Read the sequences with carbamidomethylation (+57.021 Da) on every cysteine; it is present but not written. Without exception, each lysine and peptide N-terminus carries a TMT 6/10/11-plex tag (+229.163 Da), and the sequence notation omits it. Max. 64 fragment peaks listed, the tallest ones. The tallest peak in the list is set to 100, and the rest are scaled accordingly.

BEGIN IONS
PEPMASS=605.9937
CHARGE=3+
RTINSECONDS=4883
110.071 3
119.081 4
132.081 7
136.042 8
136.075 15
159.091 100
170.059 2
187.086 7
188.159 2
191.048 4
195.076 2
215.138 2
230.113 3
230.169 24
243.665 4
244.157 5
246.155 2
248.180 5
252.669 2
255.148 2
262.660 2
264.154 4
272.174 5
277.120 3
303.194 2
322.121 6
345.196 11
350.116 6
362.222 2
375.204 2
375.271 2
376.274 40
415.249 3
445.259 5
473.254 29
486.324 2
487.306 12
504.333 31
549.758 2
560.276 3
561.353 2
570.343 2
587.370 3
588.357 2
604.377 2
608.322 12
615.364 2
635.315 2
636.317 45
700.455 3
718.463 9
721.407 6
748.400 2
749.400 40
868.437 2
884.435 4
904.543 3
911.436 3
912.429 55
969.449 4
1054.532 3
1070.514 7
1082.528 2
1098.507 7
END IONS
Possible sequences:
* DQYLM(+31.99)WLTQK: probable, 90%
PTMs: dioxidation on M5
Elemental formula: C77[13C]8H132N16[15N]2O23S
Calculated mass: 1814.9643 Da
Precursor error: -2.7 ppm
Backbone bonds with an ion: 9 of 9
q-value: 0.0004
Neutral mass: 1814.959 Da
Order not shown by the fragments: none
Annotated peaks: 136.075 -> imm(Y) | 159.091 -> imm(W) | 215.138 -> int(LT) | 230.113 -> int(TQ) | 230.169 -> cleaved tag | 244.157 -> y2-17^2 | 252.669 -> y2^2 | 277.120 -> int(LM(+31.99)) | 303.194 -> y3^2 | 322.121 -> int(M(+31.99)W-28) | 345.196 -> b1 | 350.116 -> int(M(+31.99)W) | 376.274 -> y1 | 445.259 -> a2 | 473.254 -> b2 | 486.324 -> y2-18 | 487.306 -> y2-17 | 504.333 -> y2 | 587.370 -> y3-18 | 588.357 -> y3-17 | 608.322 -> a3 | 636.317 -> b3 | 700.455 -> y4-18 | 718.463 -> y4 | 721.407 -> a4 | 749.400 -> b4 | 884.435 -> a5 | 904.543 -> y5 | 912.429 -> b5 | 1070.514 -> a6 | 1098.507 -> b6

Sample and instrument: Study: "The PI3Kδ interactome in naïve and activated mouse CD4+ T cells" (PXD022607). Sample from Mus musculus. Conditions of this sample: material: CD4+ T cell blasts; extract: streptavidin affinity purification; mixed: p110δ-AviTag vs control pull-down, unstimulated vs TCR-stimulated. The digestion used trypsin. The instrument in this experiment was Q Exactive Plus; ions were fragmented by HCD.